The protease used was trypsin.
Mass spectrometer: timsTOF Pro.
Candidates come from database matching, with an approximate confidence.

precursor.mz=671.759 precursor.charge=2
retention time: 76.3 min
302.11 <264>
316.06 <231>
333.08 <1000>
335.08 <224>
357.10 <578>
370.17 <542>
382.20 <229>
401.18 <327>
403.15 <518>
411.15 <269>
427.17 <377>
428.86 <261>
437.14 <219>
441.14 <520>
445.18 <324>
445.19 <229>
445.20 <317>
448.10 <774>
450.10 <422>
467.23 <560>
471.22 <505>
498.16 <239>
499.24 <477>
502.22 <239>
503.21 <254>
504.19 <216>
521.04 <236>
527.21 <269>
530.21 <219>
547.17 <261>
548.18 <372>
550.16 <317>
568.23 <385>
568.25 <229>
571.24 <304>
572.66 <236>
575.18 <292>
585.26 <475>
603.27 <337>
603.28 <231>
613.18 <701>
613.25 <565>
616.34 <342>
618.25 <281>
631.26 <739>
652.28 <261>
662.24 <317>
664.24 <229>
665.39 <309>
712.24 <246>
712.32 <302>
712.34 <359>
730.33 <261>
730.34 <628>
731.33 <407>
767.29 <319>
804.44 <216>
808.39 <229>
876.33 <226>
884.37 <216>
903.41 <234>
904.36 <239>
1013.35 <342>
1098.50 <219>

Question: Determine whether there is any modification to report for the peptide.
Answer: Yes; carbamidomethylation on C9.

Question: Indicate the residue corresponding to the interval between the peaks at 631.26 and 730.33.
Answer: The match is valine (V): gap 99.07, residue mass 99.07.

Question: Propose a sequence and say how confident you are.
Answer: DLTDWVDGC(cam)DF (very high)

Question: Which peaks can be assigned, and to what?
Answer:
  333.08 int. DGC(cam)
  631.26 b5
  613.18 y5
  613.25 b5-H2O
  441.14 y3
  403.15 int. TDW
  427.17 b4-H2O
  1013.35 y8
  603.27 a5
  712.32 b6-H2O
  730.33 b6
  498.16 y4
  502.22 int. TDWV
  445.19 b4
  884.37 b8-H2O

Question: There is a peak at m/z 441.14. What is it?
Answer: That's y3 at m/z 441.14, in other words the last 3 residues (CDF), charge 1+.

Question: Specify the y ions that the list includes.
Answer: y3, y4, y5 and y8.

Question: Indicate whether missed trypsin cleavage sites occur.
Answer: None were missed.